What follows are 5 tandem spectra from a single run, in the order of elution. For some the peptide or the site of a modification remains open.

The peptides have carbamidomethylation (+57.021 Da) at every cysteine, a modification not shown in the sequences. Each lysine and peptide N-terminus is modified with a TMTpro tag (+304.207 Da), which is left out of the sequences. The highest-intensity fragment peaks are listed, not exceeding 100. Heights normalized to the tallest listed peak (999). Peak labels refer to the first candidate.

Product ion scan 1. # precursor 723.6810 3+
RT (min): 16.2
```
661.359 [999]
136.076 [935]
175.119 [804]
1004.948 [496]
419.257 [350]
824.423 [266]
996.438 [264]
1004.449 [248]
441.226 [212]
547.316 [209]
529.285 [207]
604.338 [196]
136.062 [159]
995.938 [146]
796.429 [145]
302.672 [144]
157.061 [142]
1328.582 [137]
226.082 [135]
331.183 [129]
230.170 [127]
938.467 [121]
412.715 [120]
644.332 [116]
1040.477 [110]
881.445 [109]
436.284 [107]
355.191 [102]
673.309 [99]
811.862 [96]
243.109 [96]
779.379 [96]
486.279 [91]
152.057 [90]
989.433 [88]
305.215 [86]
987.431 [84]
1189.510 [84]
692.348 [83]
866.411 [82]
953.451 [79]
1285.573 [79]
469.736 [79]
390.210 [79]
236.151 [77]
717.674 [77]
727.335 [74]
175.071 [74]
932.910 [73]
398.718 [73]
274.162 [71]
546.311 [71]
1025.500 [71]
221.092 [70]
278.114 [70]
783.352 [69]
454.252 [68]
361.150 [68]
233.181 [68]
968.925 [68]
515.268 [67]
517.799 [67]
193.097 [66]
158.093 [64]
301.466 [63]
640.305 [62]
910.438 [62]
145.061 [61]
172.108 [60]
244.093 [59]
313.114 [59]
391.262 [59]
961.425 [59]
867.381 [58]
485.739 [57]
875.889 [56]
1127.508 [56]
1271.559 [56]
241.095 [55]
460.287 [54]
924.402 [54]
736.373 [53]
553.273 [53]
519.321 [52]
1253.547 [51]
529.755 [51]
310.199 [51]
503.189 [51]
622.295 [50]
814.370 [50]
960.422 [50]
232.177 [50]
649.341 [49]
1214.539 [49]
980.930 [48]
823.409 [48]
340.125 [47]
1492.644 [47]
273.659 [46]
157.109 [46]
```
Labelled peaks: 175.119 y1 +R; 546.311 y5; 273.659 y5++; 355.191 y6++ +Y; 485.739 y9++ +SSS; 673.309 y14++; 783.352 y16++ +GY; 811.862 y17++ +G; 875.889 y18++ +Q; 419.257 b1 +N; 547.316 b2 +Q; 604.338 b3 +G; 661.359 b4 +G; 824.423 b5 +Y; 881.445 b6 +G; 938.467 b7 +G; 1025.500 b8 +S; 157.109 y1-H2O; 158.093 y1-NH3; 529.285 y5-NH3; 692.348 y6-NH3; 779.379 y7-NH3; 866.411 y8-NH3; 953.451 y9-NH3; 1040.477 y10-NH3; 1127.508 y11-NH3; 1214.539 y12-NH3; 1271.559 y13-NH3; 1328.582 y14-NH3; 867.381 y18-NH3++; 644.332 b4-NH3; 391.262 a1; 519.321 a2; 796.429 a5; 717.674 precursor-H2O+++; 145.061 internal GS; 157.061 internal SS-H2O; 175.071 internal SS; 193.097 internal GY-CO; 221.092 internal GY; 243.109 internal QGG; 278.114 internal GGY; 136.076 imm. Y; 305.215 intact tag
Sequences that fit:
  NQGGYGGSSSSSSYGSGR[Methyl]R: fairly high, 85%
Monoisotopic mass: 2168.0167 Da; Precursor error: +2.0 ppm; Matched intensity: 58%; Residues whose order the peaks leave open: G15-R18

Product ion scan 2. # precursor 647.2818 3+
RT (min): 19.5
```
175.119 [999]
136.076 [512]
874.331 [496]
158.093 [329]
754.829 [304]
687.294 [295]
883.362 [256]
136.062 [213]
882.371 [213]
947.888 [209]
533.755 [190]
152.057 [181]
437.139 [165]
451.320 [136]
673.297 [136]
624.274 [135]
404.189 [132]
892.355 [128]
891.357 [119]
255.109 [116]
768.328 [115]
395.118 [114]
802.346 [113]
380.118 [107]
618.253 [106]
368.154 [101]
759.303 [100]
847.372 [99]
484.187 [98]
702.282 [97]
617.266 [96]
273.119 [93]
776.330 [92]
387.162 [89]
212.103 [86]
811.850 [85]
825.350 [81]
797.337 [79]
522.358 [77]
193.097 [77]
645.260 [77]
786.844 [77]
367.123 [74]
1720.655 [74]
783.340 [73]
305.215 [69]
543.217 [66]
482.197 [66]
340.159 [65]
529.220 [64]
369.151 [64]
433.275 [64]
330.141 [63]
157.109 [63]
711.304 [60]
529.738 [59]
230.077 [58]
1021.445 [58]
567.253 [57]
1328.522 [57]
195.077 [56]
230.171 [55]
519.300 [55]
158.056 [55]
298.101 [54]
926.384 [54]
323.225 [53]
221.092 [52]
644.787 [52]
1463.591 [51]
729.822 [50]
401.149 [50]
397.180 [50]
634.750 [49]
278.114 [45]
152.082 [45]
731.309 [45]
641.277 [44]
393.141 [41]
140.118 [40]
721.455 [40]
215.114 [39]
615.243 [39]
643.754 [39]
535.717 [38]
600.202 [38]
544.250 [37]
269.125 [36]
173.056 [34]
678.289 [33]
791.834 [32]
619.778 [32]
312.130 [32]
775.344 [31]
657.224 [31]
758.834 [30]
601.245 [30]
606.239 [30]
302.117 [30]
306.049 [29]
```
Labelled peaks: 175.119 y1 +R; 404.189 y4 +GGD; 567.253 y5 +Y; 624.274 y6 +G; 768.328 y8 +SG; 825.350 y9 +G; 687.294 b13++; 797.337 b15++ +YG; 883.362 b17++ +GD; 157.109 y1-H2O; 158.093 y1-NH3; 273.119 y2-NH3; 330.141 y3-NH3; 387.162 y4-NH3; 678.289 b13-H2O++; 641.277 precursor-H2O+++; 230.077 internal GGD; 278.114 internal GGY; 393.141 internal YGGD; 136.076 imm. Y; 305.215 intact tag
Sequences that fit:
  GGDRGGSGS[Phospho]GSGGYGGDR: low, 45%
  GGDRGGS[Phospho]GSGSGGYGGDR: very low, 35%
Organism: Mus musculus

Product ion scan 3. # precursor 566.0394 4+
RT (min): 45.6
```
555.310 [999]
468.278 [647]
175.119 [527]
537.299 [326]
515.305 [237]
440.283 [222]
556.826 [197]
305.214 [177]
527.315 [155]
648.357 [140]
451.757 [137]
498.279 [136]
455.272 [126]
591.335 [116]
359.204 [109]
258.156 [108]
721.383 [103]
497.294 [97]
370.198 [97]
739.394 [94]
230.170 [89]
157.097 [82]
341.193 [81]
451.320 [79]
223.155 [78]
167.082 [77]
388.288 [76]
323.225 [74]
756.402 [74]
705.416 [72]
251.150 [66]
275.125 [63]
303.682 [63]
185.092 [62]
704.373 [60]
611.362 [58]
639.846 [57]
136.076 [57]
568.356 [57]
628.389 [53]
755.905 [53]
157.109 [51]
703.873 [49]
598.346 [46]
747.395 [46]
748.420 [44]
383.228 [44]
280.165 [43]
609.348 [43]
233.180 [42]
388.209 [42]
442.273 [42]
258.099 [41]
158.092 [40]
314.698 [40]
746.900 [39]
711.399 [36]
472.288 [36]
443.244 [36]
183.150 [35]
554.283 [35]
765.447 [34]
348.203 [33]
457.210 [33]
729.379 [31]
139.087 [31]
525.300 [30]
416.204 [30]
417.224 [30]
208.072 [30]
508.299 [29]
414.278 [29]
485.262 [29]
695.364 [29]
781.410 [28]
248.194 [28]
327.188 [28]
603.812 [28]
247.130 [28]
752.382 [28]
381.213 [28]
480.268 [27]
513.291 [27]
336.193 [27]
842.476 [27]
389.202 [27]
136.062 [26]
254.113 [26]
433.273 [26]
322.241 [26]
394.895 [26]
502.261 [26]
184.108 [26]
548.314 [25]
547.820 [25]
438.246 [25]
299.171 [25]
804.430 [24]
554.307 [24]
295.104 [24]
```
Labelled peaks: 175.119 y1 +R; 515.305 y4 +PSR; 258.156 y4++; 628.389 y5 +I; 314.698 y5++; 765.447 y6 +H; 383.228 y6++; 451.757 y7++ +H; 508.299 y8++ +I; 556.826 y9++ +P; 468.278 b1 +Y; 555.310 b2 +S; 739.394 b4 +PS; 157.109 y1-H2O; 158.092 y1-NH3; 497.294 y4-H2O; 498.279 y4-NH3; 611.362 y5-NH3; 748.420 y6-NH3; 443.244 y7-NH3++; 547.820 y9-H2O++; 548.314 y9-NH3++; 591.335 y10-H3PO4++; 648.357 y11-H3PO4++; 755.905 y13-H3PO4++; 804.430 y14-H3PO4++; 537.299 b2-H2O; 721.383 b4-H2O; 440.283 a1; 527.315 a2; 711.399 a4; 157.097 internal SP-CO; 167.082 internal SP-H2O; 185.092 internal SP; 223.155 internal IH-CO; 247.130 internal HH-CO; 251.150 internal IH; 275.125 internal HH; 341.193 internal PSR; 348.203 internal PIH; 388.209 internal IHH; 485.262 internal PIHH; 598.346 internal PIHHI; 136.076 imm. Y; 305.214 intact tag; 756.402 y13-H3PO4++ iso1
Sequences that fit:
  YSPSQNS[Phospho]PIHHIPSRR via the M+1 peak: high, 99%
Monoisotopic mass: 2259.1235 Da; Matched intensity: 72%; Organism: Mus musculus; Residues whose order the peaks leave open: P3-S4, Q5-S7, P13-R15

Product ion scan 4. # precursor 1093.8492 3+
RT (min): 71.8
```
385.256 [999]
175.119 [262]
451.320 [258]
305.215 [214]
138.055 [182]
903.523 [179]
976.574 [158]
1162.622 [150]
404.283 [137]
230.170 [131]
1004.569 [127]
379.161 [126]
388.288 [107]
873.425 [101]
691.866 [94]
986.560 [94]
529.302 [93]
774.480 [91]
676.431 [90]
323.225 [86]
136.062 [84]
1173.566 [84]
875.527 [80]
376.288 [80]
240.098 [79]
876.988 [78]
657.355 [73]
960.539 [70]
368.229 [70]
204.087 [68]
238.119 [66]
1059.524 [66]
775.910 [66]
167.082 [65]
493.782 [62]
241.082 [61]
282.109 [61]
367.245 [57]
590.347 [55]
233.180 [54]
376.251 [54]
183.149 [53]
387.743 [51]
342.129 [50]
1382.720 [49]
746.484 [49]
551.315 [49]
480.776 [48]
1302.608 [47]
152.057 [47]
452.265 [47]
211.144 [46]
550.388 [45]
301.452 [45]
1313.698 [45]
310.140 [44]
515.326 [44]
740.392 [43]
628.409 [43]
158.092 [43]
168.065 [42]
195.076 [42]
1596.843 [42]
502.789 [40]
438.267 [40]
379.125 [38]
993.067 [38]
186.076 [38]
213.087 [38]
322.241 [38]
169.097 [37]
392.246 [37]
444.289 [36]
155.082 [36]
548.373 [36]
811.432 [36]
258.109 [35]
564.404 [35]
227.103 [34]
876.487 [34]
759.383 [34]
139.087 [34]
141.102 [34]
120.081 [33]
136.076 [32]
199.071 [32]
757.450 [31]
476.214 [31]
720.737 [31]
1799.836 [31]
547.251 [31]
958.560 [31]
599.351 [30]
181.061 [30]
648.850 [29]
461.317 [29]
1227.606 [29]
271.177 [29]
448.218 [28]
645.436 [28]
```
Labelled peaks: 175.119 y1 +R; 385.256 y3 +PL; 599.351 y5 +VD; 759.383 y6 +C; 873.425 y7 +N; 1059.524 y9 +SV; 1173.566 y10 +N; 1302.608 y11 +E; 461.317 b1 +R; 645.436 b3 +AL; 323.225 b3++; 774.480 b4 +E; 387.743 b4++; 903.523 b5 +E; 452.265 b5++; 1004.569 b6 +T; 502.789 b6++; 551.315 b7++ +P; 1313.698 b9 +PD; 657.355 b9++; 158.092 y1-NH3; 271.177 y2-NH3; 367.245 y3-H2O; 368.229 y3-NH3; 515.326 b2-NH3; 628.409 b3-NH3; 757.450 b4-NH3; 986.560 b6-H2O; 493.782 b6-H2O++; 1382.720 b10-H3PO4; 691.866 b10-H3PO4++; 740.392 b11-H3PO4++; 775.910 b12-H3PO4++; 811.432 b13-H3PO4++; 746.484 a4; 875.527 a5; 976.574 a6; 141.102 internal PA-CO; 169.097 internal PA; 183.149 internal PL-CO; 211.144 internal PL; 213.087 internal PD; 240.098 internal EQ-H2O; 258.109 internal EQ; 310.140 internal PPD; 305.215 intact tag
Sequences that fit:
  RALEETPPDS[Phospho]PAAEQENSVNCVDPLR via the M+1 peak: fairly high, 90%
Monoisotopic mass: 3277.5247 Da; Matched intensity: 56%; Residues whose order the peaks leave open: A2-L3, P8-D9, S10-Q15, S18-V19, V22-D23, P24-L25

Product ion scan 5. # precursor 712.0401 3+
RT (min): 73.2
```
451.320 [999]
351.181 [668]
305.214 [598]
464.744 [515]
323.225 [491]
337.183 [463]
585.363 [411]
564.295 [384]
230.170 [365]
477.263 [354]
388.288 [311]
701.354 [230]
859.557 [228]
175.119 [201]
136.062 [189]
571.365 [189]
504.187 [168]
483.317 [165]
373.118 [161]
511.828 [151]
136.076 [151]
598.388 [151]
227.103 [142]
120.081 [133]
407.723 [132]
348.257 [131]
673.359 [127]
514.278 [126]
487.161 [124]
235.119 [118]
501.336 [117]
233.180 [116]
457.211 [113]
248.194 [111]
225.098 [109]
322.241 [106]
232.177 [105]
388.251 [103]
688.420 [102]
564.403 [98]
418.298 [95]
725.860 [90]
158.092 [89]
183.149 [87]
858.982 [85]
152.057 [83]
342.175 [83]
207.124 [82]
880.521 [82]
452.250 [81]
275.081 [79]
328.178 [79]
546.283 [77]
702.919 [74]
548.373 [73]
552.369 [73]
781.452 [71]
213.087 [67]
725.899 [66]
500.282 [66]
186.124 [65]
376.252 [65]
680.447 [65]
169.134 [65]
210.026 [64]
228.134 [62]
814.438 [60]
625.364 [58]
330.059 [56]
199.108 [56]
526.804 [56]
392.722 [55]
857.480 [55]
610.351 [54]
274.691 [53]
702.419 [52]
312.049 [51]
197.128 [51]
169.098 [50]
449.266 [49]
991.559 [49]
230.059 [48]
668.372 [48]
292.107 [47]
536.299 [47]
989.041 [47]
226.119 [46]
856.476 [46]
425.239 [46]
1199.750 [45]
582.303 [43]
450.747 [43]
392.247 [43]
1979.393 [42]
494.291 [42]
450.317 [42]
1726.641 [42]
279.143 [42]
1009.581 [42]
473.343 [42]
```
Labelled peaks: 451.320 y1 +K; 598.388 y2 +F; 477.263 b2 +GD; 564.295 b3 +S; 701.354 b4 +H; 351.181 b4++; 814.438 b5 +L; 407.723 b5++; 464.744 b6++ +N; 514.278 b7++ +V; 781.452 y4-H3PO4; 880.521 y5-H3PO4; 546.283 b3-H2O; 342.175 b4-H2O++; 449.266 a2; 536.299 a3; 673.359 a4; 120.081 imm. F; 305.214 intact tag
Sequences that fit:
  GDSHLNVQVS[Phospho]NFK via the M+1 peak: high, 99%
Monoisotopic mass: 2132.0913 Da; Matched intensity: 37%; Organism: Mus musculus; Residues whose order the peaks leave open: G1-D2, Q8-N11

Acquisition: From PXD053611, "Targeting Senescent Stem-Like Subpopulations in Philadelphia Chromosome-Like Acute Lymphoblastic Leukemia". The biological material was derived from Mus musculus. Recorded for this sample: run type: fraction series; material: leukemia cells from xenograft; health: CRLF2-rearranged Ph-like B-cell acute lymphoblastic leukemia; treatment: ruxolitinib in vivo; extract: TiO2 phosphopeptide enrichment; mixed channels: ruxolitinib 0, 3, 7, 28, 56 days in two xenograft models; fraction: 15. The peptides come from proteins digested with trypsin. Fragment spectra were generated by HCD and measured on Q Exactive HF.